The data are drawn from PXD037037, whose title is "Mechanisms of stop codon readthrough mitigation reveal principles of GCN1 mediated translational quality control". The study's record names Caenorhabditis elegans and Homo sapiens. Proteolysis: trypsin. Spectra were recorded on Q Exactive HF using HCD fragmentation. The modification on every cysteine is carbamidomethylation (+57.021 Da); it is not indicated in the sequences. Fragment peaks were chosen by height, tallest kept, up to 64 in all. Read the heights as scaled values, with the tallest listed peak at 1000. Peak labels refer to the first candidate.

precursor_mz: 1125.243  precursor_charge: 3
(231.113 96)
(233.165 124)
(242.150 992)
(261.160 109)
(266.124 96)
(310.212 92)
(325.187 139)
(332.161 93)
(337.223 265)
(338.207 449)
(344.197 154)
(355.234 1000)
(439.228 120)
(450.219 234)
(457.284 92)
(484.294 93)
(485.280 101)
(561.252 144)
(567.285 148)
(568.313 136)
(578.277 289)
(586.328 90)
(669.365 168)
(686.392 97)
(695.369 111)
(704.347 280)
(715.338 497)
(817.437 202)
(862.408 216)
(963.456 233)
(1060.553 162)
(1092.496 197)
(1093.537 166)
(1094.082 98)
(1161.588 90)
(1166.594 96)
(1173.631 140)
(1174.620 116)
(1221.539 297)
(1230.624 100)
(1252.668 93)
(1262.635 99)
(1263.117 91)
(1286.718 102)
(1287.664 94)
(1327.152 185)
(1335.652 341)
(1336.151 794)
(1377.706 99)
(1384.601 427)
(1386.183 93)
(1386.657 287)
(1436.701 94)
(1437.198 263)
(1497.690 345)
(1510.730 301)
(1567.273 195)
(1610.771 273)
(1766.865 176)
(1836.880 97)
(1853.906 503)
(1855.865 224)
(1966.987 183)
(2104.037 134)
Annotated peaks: {"450.219": "y4", "578.277": "y5", "715.338": "y6", "862.408": "y7", "963.456": "y8", "1092.496": "y9", "1221.539": "y10", "1384.601": "y11", "1497.690": "y12", "1610.771": "y13", "1766.865": "y15", "1853.906": "y16", "1966.987": "y17", "2104.037": "y18", "1335.652": "y23 2+", "1386.183": "y24 2+", "1436.701": "y25 2+", "242.150": "b2", "355.234": "b3", "561.252": "y5-NH3", "1836.880": "y16-NH3", "1327.152": "y23-NH3 2+", "337.223": "b3-H2O", "338.207": "b3-NH3", "484.294": "b4-H2O", "485.280": "b4-NH3", "586.328": "b5-NH3", "686.392": "b6-H2O", "1252.668": "b11-H2O", "695.369": "b12-H2O 2+", "233.165": "int(LF-CO)", "261.160": "int(LF)", "266.124": "int(QH)", "325.187": "int(PNL)", "439.228": "int(PNLN)", "567.285": "int(PNLNQ)", "704.347": "int(PNLNQH)", "1336.151": "y23 2+ 13C", "1437.198": "y25 2+ 13C"}
What it could be:
1. QLLFTTPNLNQHISGVILYEETFHQSTDK (firm)
Chemical formula: C152H233N39O48 | Calculated monoisotopic mass: 3372.6990 Da | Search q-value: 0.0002 | Protein match: Fructose-bisphosphate aldolase 2 (aldo-2, P46563) | Measured neutral mass: 3372.707 Da | Residues whose order the peaks leave open: Q1-L2, P7-Q11, G15-V16, S26-K29